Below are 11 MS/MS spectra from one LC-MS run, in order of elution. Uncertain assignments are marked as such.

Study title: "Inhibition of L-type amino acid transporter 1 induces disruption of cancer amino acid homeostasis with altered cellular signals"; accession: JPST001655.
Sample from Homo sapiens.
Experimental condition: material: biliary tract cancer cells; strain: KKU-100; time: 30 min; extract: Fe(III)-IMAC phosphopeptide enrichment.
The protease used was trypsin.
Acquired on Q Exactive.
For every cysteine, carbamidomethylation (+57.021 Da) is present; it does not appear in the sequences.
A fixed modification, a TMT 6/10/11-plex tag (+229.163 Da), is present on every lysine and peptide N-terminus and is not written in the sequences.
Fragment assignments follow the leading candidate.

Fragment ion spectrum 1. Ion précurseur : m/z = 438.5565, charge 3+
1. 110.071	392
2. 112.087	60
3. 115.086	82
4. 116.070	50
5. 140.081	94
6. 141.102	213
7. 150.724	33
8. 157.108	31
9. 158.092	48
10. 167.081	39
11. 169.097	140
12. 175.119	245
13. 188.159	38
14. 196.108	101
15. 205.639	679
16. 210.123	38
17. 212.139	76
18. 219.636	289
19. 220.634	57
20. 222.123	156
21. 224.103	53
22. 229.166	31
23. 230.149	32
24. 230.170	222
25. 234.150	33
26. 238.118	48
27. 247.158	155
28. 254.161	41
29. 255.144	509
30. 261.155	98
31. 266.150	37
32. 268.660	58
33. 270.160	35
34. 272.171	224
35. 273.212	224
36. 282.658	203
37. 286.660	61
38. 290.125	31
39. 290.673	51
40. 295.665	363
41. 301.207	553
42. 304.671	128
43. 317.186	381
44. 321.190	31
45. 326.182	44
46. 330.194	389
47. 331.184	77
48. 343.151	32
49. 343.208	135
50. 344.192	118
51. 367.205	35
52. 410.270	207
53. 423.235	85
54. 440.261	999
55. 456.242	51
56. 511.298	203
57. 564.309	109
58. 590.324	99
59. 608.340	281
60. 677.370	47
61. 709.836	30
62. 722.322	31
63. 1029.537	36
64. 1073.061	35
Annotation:
y1 +R: 175.119
y2 +P: 272.171
y3 +A: 343.208
y4 +P: 440.261
y4++: 220.634
y5 +A: 511.298
b1 +A: 301.207
b2++ +H: 219.636
b3++ +T: 270.160
y1-H2O: 157.108
y1-NH3: 158.092
y2-H2O: 254.161
y2-NH3: 255.144
y3-NH3: 326.182
y4-NH3: 423.235
y7-H3PO4: 677.370
b3-H2O++: 261.155
b4-H3PO4++: 304.671
a1: 273.212
a2: 410.270
internal PA-CO: 141.102
internal PA: 169.097
internal PAP: 266.150
imm. H: 110.071
imm. R-NH3: 112.087
tag ion: 230.170
Peptide call: AHTS[Phospho]PAPAPR
Conf.: 80%
Alternative assignments: AHT[Phospho]SPAPAPR (20%)
From protein: Arf-GAP with Rho-GAP domain, ANK repeat and PH domain-containing protein 1 (ARAP1, Q96P48)
Protein positions: 67-76
Protein's organism: Homo sapiens

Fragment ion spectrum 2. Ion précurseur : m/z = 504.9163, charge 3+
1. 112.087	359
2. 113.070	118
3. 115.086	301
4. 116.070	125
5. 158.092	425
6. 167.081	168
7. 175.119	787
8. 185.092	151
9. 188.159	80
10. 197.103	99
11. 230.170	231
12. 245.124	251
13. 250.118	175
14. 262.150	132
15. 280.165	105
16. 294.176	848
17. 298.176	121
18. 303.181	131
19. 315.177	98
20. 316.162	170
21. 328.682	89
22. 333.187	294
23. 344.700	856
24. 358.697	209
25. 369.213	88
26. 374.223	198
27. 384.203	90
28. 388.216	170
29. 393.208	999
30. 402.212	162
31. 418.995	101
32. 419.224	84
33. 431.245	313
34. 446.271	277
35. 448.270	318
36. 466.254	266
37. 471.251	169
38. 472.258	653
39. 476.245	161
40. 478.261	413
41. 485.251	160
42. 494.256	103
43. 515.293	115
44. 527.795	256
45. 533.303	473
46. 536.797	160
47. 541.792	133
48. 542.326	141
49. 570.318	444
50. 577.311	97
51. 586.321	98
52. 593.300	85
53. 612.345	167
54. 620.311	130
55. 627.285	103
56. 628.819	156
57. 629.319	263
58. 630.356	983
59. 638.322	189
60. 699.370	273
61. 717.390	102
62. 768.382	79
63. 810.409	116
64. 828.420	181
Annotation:
y1 +R: 175.119
y2 +S: 262.150
y3 +A: 333.187
y4 +L: 446.271
y5 +S: 533.303
y6 +P: 630.356
b2 +GS: 374.223
b3 +G: 431.245
b4++ +R: 294.176
b5++ +E: 358.697
y1-NH3: 158.092
y2-NH3: 245.124
y3-H2O: 315.177
y3-NH3: 316.162
y5-H2O: 515.293
y6-H2O: 612.345
y8-H3PO4: 828.420
b4-NH3: 570.318
b6-H3PO4++: 393.208
b8-H3PO4++: 485.251
b9-H3PO4++: 541.792
b10-H3PO4++: 577.311
p-H3PO4+++: 472.258
internal PS-H2O: 167.081
internal PS: 185.092
internal PSL-H2O: 280.165
internal PSL: 298.176
internal PSLA: 369.213
imm. R-NH3: 112.087
tag ion: 230.170
Peptide call: GSGRES[Phospho]PSLASR
Conf.: 99%
Matched intensity: 61%
From protein: Ataxin-2-like protein (ATXN2L, Q8WWM7)
Protein positions: 334-345
Protein's organism: Homo sapiens

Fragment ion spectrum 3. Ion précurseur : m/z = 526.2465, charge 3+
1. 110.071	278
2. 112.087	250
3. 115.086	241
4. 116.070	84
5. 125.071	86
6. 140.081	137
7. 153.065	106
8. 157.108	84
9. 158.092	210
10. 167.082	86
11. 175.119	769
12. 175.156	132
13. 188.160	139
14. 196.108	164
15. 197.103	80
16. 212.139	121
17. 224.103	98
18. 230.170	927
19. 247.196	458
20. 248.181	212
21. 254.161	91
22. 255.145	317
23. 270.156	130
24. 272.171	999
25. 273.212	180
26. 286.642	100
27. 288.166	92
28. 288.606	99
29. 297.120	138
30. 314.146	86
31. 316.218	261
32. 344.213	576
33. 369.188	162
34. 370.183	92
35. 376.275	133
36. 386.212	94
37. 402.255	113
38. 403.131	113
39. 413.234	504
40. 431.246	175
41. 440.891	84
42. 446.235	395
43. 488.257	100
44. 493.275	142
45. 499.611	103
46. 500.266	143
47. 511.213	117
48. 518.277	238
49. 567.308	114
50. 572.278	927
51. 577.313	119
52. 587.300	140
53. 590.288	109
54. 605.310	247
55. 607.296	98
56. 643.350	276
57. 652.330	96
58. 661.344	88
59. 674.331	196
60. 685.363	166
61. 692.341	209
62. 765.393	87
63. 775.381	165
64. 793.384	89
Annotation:
y1 +R: 175.119
y4 +PSS: 446.235
b1 +N: 344.213
b2 +S: 431.246
b3 +S: 518.277
b4 +S: 605.310
b5 +S: 692.341
b6 +T: 793.384
y1-H2O: 157.108
y1-NH3: 158.092
y6-H3PO4: 572.278
y6-H3PO4++: 286.642
y7-H3PO4: 685.363
b2-H2O: 413.234
b3-H2O: 500.266
b4-H2O: 587.300
b5-H2O: 674.331
b6-H2O: 775.381
a1: 316.218
a4: 577.313
a6: 765.393
imm. R-NH3: 112.087
tag ion: 230.170
Peptide call: NSSSSTIGS[Phospho]PSSR via the M+1 peak
Conf.: 98%
Matched intensity: 51%
From protein: Intermembrane lipid transfer protein VPS13D (VPS13D, Q5THJ4)
Protein positions: 3002-3014
Protein's organism: Homo sapiens

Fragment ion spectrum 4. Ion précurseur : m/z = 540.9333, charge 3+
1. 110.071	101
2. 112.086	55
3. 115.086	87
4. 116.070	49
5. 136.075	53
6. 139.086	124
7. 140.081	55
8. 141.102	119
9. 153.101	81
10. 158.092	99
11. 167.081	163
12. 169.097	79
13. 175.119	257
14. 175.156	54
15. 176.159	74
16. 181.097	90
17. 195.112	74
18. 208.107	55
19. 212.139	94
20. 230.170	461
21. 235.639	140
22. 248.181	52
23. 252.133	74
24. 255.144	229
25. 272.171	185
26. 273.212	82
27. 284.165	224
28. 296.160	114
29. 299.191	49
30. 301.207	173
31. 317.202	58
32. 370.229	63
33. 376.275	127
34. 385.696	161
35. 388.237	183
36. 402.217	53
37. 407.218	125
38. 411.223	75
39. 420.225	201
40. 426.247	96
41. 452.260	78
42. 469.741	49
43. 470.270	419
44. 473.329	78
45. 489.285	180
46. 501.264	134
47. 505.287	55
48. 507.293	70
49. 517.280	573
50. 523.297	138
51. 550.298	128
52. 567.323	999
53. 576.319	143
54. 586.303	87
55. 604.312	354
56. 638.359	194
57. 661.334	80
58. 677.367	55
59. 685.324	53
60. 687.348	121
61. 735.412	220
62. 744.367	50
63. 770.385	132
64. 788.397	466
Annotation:
y1 +R: 175.119
y2 +P: 272.171
y4 +PT: 470.270
y4++: 235.639
y5 +P: 567.323
y5++: 284.165
y6 +A: 638.359
y7 +P: 735.412
b1 +A: 301.207
b2 +S: 388.237
b3 +E: 517.280
b4 +S: 604.312
y1-NH3: 158.092
y2-NH3: 255.144
y4-H2O: 452.260
y5-NH3: 550.298
b2-H2O: 370.229
b4-H2O: 586.303
b5-H2O: 687.348
b6-H3PO4: 788.397
a1: 273.212
a3: 489.285
a4: 576.319
internal PA-CO: 141.102
internal PA: 169.097
internal PP: 195.112
internal PPT: 296.160
imm. R-NH3: 112.086
tag ion: 230.170
Peptide call: ASESTT[Phospho]PAPPTPR
Conf.: 85%
Alternative assignments: ASEST[Phospho]TPAPPTPR (10%)
Matched intensity: 68%
From protein: MICAL-like protein 1 (MICALL1, Q8N3F8)
Protein positions: 308-320
Protein's organism: Homo sapiens

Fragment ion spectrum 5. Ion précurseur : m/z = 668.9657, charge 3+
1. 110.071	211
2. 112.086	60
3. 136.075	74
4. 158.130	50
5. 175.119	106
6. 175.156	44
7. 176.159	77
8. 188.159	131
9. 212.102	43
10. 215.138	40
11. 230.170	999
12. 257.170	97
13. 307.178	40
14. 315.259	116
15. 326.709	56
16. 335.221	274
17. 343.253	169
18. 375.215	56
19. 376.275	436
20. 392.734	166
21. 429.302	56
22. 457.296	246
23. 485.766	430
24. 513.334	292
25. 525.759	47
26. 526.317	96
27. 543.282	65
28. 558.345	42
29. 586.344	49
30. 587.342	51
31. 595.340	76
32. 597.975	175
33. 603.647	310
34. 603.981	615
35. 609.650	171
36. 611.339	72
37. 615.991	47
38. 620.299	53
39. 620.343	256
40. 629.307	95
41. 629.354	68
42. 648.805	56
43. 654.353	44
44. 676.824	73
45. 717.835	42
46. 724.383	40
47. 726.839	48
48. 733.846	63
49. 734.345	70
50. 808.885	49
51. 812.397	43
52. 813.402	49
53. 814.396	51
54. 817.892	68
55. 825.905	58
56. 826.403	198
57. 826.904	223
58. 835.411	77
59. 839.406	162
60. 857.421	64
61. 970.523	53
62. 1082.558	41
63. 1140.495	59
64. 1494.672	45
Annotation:
y1 +K: 376.275
y2 +H: 513.334
y2++: 257.170
y3++ +R: 335.221
y4++ +D: 392.734
y6 +GE: 970.523
y6++: 485.766
y7++ +N[Deamidated]: 543.282
b1 +L: 343.253
b2 +N: 457.296
y3-NH3++: 326.709
b3-H3PO4: 526.317
a1: 315.259
a2: 429.302
imm. H: 110.071
imm. R-NH3: 112.086
tag ion: 230.170
Peptide call: LNS[Phospho]S[Phospho]EN[Deamidated]GEDRHK
Conf.: 90%
Matched intensity: 46%
From protein: Arginine/serine-rich coiled-coil protein 2 (RSRC2, Q7L4I2)
Protein positions: 102-113
Protein's organism: Homo sapiens

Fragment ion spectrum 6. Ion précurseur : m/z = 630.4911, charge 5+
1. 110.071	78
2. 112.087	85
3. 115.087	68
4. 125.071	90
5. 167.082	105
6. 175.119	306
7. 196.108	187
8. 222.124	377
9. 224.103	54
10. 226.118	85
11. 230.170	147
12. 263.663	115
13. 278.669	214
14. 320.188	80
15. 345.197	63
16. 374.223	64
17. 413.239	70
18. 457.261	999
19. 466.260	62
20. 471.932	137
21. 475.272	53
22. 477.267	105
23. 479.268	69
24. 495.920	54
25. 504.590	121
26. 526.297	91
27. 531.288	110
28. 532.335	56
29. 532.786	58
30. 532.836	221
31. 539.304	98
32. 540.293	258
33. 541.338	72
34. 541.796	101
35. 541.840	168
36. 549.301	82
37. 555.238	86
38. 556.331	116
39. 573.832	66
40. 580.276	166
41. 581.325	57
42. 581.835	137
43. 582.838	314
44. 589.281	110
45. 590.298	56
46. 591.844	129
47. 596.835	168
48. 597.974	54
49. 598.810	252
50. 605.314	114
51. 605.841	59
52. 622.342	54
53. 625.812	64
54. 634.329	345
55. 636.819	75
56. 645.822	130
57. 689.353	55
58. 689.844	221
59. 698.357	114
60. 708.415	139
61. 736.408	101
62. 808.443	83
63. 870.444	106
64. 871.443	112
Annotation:
y1 +R: 175.119
y4 +PQR: 556.331
y4++: 278.669
b2 +SG: 374.223
b3 +T[Phospho]: 555.238
b9++: 589.281
b10++ +I: 645.822
y4-NH3: 539.304
y5-H3PO4++: 320.188
y7-H3PO4++: 413.239
y8-H3PO4++: 477.267
y10-H3PO4++: 598.810
y11-H3PO4++: 634.329
y12-H3PO4++: 698.357
b3-H3PO4: 457.261
b9-H3PO4++: 540.293
b9-H2O++: 580.276
b10-H3PO4++: 596.835
b10-H2O++: 636.819
internal PQ: 226.118
imm. R-NH3: 112.087
tag ion: 230.170
Peptide call: SGT[Phospho]PPRQGSITS[Phospho]PQANEQSVT[Phospho]PQRR
Conf.: 55%
Alternative assignments: SGT[Phospho]PPRQGSIT[Phospho]SPQANEQSVT[Phospho]PQRR (15%); SGT[Phospho]PPRQGSITS[Phospho]PQANEQS[Phospho]VTPQRR (5%)

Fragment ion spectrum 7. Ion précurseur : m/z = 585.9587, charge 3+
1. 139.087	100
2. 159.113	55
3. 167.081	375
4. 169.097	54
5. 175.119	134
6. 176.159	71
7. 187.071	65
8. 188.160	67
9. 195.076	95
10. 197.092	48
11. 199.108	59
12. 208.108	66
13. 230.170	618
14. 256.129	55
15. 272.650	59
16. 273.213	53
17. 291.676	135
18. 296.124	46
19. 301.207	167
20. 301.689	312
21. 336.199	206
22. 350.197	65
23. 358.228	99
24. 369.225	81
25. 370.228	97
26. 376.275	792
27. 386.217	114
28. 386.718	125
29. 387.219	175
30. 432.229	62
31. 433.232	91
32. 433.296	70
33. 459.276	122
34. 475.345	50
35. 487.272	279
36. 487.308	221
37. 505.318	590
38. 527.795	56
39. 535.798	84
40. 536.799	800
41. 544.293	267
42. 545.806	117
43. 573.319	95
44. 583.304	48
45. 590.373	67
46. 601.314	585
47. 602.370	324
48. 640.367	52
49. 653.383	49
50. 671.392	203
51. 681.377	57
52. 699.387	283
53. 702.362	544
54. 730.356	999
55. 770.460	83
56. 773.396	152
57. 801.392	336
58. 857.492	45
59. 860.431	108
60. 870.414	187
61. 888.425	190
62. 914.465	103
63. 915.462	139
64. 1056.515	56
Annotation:
y1 +K: 376.275
y2 +E: 505.318
y3 +P: 602.370
y3++: 301.689
b1 +A: 301.207
b2 +G: 358.228
b3 +E: 487.272
b4 +G: 544.293
b5 +G: 601.314
b6 +E: 730.356
b7 +A: 801.392
b8 +S: 888.425
y2-H2O: 487.308
y4-H3PO4: 671.392
y4-H3PO4++: 336.199
y5-H3PO4: 770.460
y6-H3PO4: 857.492
b5-H2O: 583.304
b8-H2O: 870.414
b10-H3PO4: 1056.515
a1: 273.213
a3: 459.276
a5: 573.319
a6: 702.362
a7: 773.396
a8: 860.431
internal GE: 187.071
tag ion: 230.170
Peptide call: AGEGGEASVS[Phospho]PEK
Conf.: 99%
Matched intensity: 65%
From protein: Treacle protein (TCOF1, Q13428)
Protein positions: 1369-1381
Protein's organism: Homo sapiens

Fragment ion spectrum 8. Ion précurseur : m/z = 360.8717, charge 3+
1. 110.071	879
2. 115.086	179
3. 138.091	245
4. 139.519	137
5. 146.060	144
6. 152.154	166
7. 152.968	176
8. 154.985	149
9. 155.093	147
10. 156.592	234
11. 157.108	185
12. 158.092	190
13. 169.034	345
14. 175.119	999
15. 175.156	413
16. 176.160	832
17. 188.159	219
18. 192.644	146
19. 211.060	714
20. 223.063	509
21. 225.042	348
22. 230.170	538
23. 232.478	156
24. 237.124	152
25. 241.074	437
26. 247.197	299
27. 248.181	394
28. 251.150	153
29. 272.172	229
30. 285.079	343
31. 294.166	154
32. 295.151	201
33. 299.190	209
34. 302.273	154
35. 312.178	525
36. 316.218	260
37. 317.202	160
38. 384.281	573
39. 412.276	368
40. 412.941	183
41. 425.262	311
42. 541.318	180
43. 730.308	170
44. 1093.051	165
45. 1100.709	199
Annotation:
y1 +R: 175.119
y2 +H: 312.178
y2++: 156.592
y3 +L: 425.262
b1 +S[Dehydrated]: 299.190
b2 +I: 412.276
b3 +E: 541.318
y1-H2O: 157.108
y1-NH3: 158.092
y2-H2O: 294.166
y2-NH3: 295.151
a2: 384.281
imm. H: 110.071
tag ion: 230.170
Peptide call: S[Dehydrated]IEDLHR
Conf.: 35%
Alternative assignments: S[Dehydrated]LEDIHR (35%); SIE[Dehydrated]DLHR (5%)

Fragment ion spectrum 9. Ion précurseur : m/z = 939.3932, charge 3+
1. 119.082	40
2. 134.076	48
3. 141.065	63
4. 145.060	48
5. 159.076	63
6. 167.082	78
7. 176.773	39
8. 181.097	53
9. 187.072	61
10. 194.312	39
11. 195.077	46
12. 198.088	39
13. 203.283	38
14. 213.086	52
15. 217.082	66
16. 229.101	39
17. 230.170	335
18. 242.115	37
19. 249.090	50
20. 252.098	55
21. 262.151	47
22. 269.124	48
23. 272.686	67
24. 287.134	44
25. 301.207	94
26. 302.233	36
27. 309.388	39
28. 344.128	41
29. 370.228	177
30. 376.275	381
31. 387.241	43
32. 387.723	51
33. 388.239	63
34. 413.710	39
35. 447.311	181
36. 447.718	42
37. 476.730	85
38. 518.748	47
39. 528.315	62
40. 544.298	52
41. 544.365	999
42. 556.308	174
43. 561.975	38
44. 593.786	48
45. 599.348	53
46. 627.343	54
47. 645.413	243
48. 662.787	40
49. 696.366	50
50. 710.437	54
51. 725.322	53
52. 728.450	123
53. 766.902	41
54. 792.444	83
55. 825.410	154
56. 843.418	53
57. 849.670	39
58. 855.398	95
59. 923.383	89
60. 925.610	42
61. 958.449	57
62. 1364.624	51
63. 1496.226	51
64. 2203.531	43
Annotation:
y1 +K: 376.275
y2 +A: 447.311
y3 +P: 544.365
y3++: 272.686
y4 +T: 645.413
y5 +M[Oxidation]: 792.444
b1 +A: 301.207
b4 +S[Phospho]WA: 725.322
y5-CH4SO: 728.450
y5-H2O++: 387.723
b2-H3PO4: 370.228
b3-H3PO4: 556.308
b4-H3PO4: 627.343
b6-H3PO4: 843.418
b6-H2O: 923.383
internal AS-H2O: 141.065
internal AS: 159.076
internal GE: 187.072
internal SE: 217.082
internal M[Oxidation]T: 249.090
internal GTQ-H2O: 269.124
internal GTQ: 287.134
tag ion: 230.170
Peptide call: AS[Phospho]WASENGET[Phospho]DAEGTQM[Oxidation]TPAK via the M+1 peak
Conf.: 40%
Alternative assignments: AS[Phospho]WASENGETDAEGT[Phospho]QM[Oxidation]TPAK via the M+1 peak (35%); ASWAS[Phospho]EN[Deamidated]GET[Phospho]DAEGTQM[Oxidation]TPAK (10%)
From protein: General transcription factor 3C polypeptide 1 (GTF3C1, Q12789)
Protein positions: 1864-1884
Protein's organism: Homo sapiens

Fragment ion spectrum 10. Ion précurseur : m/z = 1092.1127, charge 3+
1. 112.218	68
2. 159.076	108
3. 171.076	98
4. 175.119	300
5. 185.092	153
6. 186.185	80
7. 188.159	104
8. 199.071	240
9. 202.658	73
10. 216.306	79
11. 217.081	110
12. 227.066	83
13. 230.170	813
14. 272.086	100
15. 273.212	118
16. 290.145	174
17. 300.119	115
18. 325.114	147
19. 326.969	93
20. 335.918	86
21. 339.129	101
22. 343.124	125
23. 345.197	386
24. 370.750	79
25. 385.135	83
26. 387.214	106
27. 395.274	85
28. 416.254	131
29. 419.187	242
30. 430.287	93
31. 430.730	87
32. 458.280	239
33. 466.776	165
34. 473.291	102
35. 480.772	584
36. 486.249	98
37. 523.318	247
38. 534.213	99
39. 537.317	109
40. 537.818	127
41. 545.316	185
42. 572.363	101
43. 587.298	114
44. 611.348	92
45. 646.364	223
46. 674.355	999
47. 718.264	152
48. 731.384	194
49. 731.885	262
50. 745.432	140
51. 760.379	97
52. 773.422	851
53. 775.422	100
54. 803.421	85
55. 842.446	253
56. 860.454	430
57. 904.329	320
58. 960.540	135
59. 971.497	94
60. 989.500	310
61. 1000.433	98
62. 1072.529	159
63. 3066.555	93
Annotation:
b1 +D: 345.197
b2 +L: 458.280
b3 +S: 545.316
b4 +E: 674.355
b5 +V: 773.422
b6 +S: 860.454
b7 +E: 989.500
y2-H2O: 159.076
b6-H2O: 842.446
b7-H2O: 971.497
b8-H3PO4: 1072.529
a2: 430.287
a4: 646.364
a5: 745.432
internal DVK: 572.363
tag ion: 230.170
Peptide call: DLSEVSET[Phospho]TES[Phospho]TDVKDSSEAS[Phospho]DSAS
Conf.: 15%
Alternative assignments: DLSEVSET[Phospho]TES[Phospho]TDVKDSSEASDS[Phospho]AS (15%); DLSEVSET[Phospho]TES[Phospho]TDVKDSS[Phospho]EASDSAS (10%); DLSEVSET[Phospho]TES[Phospho]TDVKDS[Phospho]SEASDSAS (10%)

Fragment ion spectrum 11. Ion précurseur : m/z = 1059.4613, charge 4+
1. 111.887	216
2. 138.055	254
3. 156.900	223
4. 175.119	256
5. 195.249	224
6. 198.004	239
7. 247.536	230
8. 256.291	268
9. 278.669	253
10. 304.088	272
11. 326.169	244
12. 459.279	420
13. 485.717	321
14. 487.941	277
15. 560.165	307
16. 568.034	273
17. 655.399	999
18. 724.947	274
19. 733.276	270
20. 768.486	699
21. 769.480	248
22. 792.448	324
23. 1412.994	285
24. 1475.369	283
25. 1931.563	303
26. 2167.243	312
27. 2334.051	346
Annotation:
y1 +R: 175.119
y19+++: 724.947
b3 +AAS: 459.279
b5 +PV: 655.399
b6 +L: 768.486
Peptide call: AASPVLQEDIDIEGVQS[Phospho]EGQDNGAEDS[Phospho]GDTEDELRR via the M+1 peak
Conf.: 20%
Alternative assignments: AASPVLQEDIDIEGVQS[Phospho]EGQDNGAEDSGDT[Phospho]EDELRR via the M+1 peak (15%); AASPVLQEDIDIEGVQSEGQDNGAEDS[Phospho]GDT[Phospho]EDELRR via the M+1 peak (10%); AASPVLQEDIDIEGVQS[Phospho]EGQDN[Deamidated]GAEDS[Phospho]GDTEDELRR (10%)